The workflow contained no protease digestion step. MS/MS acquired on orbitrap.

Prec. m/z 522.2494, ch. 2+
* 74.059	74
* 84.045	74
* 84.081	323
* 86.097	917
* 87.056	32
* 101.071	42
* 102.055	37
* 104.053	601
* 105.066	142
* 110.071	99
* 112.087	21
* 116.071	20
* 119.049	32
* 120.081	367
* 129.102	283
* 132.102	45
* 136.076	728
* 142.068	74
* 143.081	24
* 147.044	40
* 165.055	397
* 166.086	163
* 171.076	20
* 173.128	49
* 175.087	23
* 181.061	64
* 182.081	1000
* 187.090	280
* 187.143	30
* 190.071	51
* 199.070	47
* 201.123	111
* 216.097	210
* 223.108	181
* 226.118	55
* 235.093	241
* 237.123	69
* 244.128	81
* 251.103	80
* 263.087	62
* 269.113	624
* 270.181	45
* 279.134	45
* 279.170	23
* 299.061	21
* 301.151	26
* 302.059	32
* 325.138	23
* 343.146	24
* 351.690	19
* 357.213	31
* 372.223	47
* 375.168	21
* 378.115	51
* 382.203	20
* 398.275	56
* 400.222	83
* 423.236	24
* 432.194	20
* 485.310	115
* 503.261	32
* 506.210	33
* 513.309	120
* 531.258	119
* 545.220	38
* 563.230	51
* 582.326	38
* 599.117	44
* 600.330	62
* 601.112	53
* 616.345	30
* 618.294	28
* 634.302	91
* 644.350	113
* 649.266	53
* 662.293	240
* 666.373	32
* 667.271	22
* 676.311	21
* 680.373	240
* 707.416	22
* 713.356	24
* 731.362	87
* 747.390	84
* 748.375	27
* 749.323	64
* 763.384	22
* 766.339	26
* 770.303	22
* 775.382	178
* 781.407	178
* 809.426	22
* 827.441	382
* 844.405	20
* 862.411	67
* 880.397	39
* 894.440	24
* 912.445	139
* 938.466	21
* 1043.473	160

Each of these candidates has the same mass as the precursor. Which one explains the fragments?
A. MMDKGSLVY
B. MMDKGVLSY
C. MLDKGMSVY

MMDKGVLSY, candidate B.

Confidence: confident
Explained peaks:
imm. K-NH3	84.081
imm. L/I	86.097
imm. M	104.053
imm. Y	136.076
int LS-CO	173.128
y(1)	182.081
int LS	201.123
a(2)	235.093
int DK	244.128
y(2)-H2O	251.103
b(2)	263.087
y(2)	269.113
int GVL	270.181
int DKG	301.151
int GVLS	357.213
int MDK	375.168
b(3)	378.115
y(3)	382.203
int KGVL	398.275
b(4)	506.210
b(5)-H2O	545.220
b(5)	563.230
a(6)	634.302
b(6)	662.293
y(6)	666.373
a(7)	747.390
b(7)	775.382
y(7)	781.407
b(8)-H2O	844.405
b(8)	862.411
y(8)-H2O	894.440
y(8)	912.445